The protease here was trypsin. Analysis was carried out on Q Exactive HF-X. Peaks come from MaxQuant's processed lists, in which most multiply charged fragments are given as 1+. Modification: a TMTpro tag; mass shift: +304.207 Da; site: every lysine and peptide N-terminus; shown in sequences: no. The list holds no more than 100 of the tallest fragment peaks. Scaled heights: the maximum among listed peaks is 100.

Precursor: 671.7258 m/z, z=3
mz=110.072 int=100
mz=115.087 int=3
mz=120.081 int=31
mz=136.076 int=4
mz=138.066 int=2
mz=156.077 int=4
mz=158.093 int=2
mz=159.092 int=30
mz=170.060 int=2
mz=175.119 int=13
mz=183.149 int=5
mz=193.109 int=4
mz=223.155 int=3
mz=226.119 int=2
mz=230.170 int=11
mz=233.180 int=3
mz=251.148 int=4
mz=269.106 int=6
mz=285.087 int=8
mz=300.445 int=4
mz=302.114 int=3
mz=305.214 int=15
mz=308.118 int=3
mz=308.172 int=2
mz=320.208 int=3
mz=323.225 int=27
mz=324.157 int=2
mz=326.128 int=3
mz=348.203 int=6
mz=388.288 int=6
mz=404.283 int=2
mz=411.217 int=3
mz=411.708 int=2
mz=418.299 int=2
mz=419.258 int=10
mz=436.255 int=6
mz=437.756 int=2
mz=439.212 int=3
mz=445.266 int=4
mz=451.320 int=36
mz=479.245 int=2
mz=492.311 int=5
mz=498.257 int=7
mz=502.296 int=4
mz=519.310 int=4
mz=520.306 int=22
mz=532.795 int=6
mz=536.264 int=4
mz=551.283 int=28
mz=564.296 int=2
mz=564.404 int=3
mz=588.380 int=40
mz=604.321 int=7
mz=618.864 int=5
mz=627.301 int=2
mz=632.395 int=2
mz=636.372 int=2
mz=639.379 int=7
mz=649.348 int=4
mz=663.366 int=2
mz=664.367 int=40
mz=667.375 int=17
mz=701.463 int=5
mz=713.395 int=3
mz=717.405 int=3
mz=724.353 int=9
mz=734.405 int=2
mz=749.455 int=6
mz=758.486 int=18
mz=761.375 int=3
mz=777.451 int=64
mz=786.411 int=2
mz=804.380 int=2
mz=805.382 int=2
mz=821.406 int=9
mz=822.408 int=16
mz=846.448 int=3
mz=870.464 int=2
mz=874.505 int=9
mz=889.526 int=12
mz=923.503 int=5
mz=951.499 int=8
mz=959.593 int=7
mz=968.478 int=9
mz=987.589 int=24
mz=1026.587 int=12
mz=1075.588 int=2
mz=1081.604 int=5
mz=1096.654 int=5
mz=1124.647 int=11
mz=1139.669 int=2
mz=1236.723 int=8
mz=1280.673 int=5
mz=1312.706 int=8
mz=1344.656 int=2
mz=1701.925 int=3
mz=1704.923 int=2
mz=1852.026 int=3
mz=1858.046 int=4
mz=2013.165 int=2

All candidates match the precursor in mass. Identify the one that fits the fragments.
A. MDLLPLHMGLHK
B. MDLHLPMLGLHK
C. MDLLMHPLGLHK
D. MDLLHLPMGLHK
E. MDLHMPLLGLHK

A (MDLLPLHMGLHK). Matching b and y ions: 19 for A, 9 for B, 12 for C, 15 for D and 9 for E.

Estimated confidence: 0.99
Peak annotations: H immonium = 110.07, int. LH-CO = 223.16, int. LH = 251.15, int. HM = 269.11, whole tag = 305.21, int. GLH = 308.17, int. HMG = 326.13, int. PLH = 348.20, b(1) = 436.26, int. LHMG = 439.21, y(5)++ = 445.27, y(1) = 451.32, int. PLHM = 479.25, int. PLHMG = 536.26, b(2) = 551.28, y(2) = 588.38, y(8)++ = 618.86, a(3) = 636.37, int. PLHMGL = 649.35, b(3) = 664.37, y(3) = 701.46, b(10)++ = 713.40, a(4) = 749.46, y(4) = 758.49, b(4) = 777.45, b(5) = 874.51, y(5) = 889.53, a(6) = 959.59, b(6) = 987.59, y(6) = 1026.59, a(7) = 1096.65, b(7) = 1124.65, y(7) = 1139.67, y(8) = 1236.72, b(9) = 1312.71, precursor = 2013.17